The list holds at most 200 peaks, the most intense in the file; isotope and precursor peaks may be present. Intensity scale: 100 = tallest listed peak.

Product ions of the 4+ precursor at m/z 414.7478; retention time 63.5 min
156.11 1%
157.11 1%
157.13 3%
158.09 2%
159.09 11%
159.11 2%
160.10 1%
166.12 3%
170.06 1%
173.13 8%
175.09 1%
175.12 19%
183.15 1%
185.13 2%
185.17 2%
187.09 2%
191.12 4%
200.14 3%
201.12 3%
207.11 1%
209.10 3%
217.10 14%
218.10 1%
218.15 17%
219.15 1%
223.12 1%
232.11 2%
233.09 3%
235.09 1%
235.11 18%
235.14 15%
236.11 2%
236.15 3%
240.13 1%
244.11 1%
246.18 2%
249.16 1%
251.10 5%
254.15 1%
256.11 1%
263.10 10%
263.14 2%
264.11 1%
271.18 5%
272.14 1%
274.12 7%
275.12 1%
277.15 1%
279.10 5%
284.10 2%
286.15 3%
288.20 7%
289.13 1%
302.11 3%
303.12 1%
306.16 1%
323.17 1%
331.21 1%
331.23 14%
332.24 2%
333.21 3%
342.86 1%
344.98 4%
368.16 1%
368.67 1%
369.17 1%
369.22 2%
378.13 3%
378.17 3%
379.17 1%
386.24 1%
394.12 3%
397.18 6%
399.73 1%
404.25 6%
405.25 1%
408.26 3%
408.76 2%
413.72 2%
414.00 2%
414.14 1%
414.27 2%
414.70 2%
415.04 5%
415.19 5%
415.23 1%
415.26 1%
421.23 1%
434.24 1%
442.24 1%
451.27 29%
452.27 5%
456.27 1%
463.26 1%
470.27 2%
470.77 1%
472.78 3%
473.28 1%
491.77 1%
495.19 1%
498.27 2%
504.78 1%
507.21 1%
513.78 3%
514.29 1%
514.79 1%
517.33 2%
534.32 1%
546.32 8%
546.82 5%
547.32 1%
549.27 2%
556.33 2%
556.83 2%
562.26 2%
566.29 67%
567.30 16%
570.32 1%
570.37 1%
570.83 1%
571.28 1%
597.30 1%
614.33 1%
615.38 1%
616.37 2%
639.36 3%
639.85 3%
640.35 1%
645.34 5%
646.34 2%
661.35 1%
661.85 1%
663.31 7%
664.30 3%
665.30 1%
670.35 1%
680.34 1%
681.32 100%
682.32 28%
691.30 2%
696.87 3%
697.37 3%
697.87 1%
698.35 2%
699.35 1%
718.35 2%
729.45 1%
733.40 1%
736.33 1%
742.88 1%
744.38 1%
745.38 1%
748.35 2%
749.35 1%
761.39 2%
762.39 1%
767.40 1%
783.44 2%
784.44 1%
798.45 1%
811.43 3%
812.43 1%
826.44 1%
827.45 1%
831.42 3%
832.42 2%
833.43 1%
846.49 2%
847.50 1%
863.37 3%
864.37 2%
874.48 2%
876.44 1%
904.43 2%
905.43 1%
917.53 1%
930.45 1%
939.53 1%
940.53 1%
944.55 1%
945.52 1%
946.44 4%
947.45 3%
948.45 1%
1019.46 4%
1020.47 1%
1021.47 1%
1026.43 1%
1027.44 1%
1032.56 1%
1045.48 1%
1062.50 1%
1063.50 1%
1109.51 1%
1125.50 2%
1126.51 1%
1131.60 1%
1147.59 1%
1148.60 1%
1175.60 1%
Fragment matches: 246.18 is y2 | 333.21 is y3 | 404.25 is y4 | 517.33 is y5 | 846.49 is y8 | 201.12 is b2 | 463.26 is b8(2+) | 513.78 is b9(2+) | 342.86 is b9(3+) | 570.32 is b10(2+) | 386.24 is y4-18 | 408.26 is b4-18 | 504.78 is b9-18(2+) | 173.13 is a2 | 405.25 is y4+i | 514.29 is b9(2+)+i | 514.79 is b9(2+)+2i | 570.83 is b10(2+)+i
Putative peptide: SIKPLDRDTLLASVK [90%]
PTMs: none
Formula: C73H130N20O23
Calculated monoisotopic mass: 1654.9618 Da
Mass error: +0.2 ppm
From protein: Pyruvate dehydrogenase E1 component subunit beta (CHLRE_16g677026v5, A8JBC6)
Position in protein: 267-281
Species: Chlamydomonas reinhardtii
Neutral mass: 1654.962 Da
Order taken from the database: S1-I2, K3-R7, V14-K15

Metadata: This one is from Chlamydomonas reinhardtii. The peptides result from digestion with trypsin. Spectrometer: Orbitrap Exploris 480.